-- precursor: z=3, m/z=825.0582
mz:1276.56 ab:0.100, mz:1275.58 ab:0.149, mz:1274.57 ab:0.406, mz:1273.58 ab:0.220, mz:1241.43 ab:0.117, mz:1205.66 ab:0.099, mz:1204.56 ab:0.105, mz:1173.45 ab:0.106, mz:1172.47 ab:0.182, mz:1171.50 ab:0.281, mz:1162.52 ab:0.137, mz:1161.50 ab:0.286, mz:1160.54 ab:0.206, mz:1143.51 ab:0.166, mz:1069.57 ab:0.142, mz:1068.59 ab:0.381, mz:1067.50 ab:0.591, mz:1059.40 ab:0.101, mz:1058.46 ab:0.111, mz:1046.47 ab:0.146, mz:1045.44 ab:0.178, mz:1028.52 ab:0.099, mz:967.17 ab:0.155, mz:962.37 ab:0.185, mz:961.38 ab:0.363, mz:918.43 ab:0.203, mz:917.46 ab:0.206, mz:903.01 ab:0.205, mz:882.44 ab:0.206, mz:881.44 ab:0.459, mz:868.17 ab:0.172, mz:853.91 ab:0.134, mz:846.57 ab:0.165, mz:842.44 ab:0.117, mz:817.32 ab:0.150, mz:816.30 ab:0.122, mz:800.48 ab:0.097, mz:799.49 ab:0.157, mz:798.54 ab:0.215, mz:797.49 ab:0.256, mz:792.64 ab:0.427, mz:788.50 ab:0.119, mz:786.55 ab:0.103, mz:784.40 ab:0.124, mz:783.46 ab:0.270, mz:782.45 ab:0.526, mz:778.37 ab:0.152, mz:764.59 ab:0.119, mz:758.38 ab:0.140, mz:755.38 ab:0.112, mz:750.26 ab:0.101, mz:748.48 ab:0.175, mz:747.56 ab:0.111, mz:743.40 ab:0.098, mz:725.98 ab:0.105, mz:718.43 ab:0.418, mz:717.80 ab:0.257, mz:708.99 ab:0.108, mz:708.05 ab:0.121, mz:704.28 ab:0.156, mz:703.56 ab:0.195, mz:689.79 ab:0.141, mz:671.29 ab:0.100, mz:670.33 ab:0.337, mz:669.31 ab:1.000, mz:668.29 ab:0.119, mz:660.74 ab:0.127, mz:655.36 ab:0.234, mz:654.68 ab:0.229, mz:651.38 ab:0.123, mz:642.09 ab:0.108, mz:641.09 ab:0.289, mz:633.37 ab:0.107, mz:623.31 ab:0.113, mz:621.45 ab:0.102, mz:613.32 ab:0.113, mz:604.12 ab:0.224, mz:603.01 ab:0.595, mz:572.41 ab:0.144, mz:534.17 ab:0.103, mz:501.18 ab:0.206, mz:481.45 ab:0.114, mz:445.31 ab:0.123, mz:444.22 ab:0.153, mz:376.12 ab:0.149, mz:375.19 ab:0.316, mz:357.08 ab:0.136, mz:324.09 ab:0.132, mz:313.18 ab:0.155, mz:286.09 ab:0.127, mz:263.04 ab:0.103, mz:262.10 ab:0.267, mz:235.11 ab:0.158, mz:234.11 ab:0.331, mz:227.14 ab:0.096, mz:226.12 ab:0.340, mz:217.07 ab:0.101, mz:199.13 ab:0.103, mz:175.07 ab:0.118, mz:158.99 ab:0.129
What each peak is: 669.31 y7, 603.01 y11^2+, 1067.50 y10, 782.45 y8, 881.44 y9, 792.64 precursor-98^3+, 1068.59 y10 13C, 961.38 b10-98, 226.12 y2, 670.33 y7 13C, 1171.50 b12-98 or y22-18^2+, 783.46 y8 13C, 797.49 b15-98^2+, 882.44 y9 13C, 501.18 y5, 903.01 b16^2+, 962.37 b10-98 13C, 846.57 b15^2+, 313.18 y3, 444.22 y4, 778.37 b7, 817.32 b8-18, 853.91 b16-98^2+, 158.99 imm(W), 708.05 y13^2+, 1058.46 b11-98, 1204.56 y11, 750.26 a7 or b21^3+, 1205.66 y11 13C
Call: LSSESHHGGS(+79.97)PIHWVLPAGMSAK(+8.01) (prob. 85%) or LS(+79.97)SESHHGGSPIHWVLPAGMSAK(+8.01) (prob. 5%)
The site of the modification is ambiguous.
PTMs: phosphorylation on S10 and a heavy SILAC label on K23; Molecular formula: C99[13C]6H162N29[15N]2O34PS; Precursor error: +1.1 ppm; Share of listed intensity explained: 42%; Source protein: YTH domain-containing protein 1 (YTHDC1, Q96MU7); Position in protein: 415-437; Measured neutral mass: 2472.153 Da

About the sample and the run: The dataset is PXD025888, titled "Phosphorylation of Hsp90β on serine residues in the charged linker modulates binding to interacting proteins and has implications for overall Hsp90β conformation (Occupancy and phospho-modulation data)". organism=Homo sapiens. Instrument: Orbitrap Fusion. Fragment masses are of low resolution, good to about 0.5 m/z.